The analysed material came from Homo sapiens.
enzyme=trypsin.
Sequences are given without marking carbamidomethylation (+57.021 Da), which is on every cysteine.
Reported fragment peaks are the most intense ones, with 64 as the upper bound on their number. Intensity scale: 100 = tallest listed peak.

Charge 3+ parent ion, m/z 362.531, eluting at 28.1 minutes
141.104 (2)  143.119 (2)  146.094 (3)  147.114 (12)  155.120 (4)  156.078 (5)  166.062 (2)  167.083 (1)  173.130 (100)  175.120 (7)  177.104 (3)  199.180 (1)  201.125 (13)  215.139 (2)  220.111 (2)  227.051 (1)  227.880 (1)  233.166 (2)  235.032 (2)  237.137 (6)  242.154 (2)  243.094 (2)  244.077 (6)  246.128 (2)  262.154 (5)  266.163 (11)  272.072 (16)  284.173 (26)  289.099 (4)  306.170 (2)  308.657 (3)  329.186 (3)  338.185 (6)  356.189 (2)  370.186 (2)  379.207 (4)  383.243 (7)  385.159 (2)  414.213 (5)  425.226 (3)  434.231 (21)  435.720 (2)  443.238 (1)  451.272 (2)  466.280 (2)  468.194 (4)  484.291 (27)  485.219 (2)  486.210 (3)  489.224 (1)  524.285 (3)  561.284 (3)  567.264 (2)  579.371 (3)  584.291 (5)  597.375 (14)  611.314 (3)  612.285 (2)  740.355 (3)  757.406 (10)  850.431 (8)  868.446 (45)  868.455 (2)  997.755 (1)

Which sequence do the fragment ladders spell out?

The precursor at m/z 362.531 with charge 3+ has a neutral mass of 1084.571 Da.

y ladder (C-terminus first), start = water + proton (19.018):
y1 147.114: +128.096 = K
y2 284.173: +137.059 = H
y3 383.243: +99.070 = V
y4 484.291: +101.048 = T
y5 597.375: +113.084 = L/I
y6 757.406: +160.031 = C(+57.02)
Difference between MH+ and the last y ion: 328.17 = an unread stretch

For the b series, read from the N-terminus and start from a proton (1.007):
b2 201.125: +200.118 = a gap that may be L/I + S, or T + V (this step gives no order)
b3 329.186: +128.061 = Q

That gives [gap 200.118]QCLTVHK; these steps do not settle the rest. L is written for L/I.

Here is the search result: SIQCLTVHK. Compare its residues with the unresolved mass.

Gap 200.118 -> SI (200.116)
Its calculated mass is 1084.570 Da, and the precursor gives 1084.571.

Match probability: 0.99
Peak identities:
147.114,y1
284.173,y2
383.243,y3
484.291,y4
597.375,y5
757.406,y6
379.207,y6(2+)
443.238,y7(2+)
201.125,b2
329.186,b3
266.163,y2-H2O
466.280,y4-H2O
579.371,y5-H2O
868.446,y7-NH3
434.231,y7-H2O(2+)
584.291,b5-H2O
173.130,a2
215.139,internal-LT
237.137,internal-VH
289.099,internal-QC
338.185,internal-TVH
451.272,internal-LTVH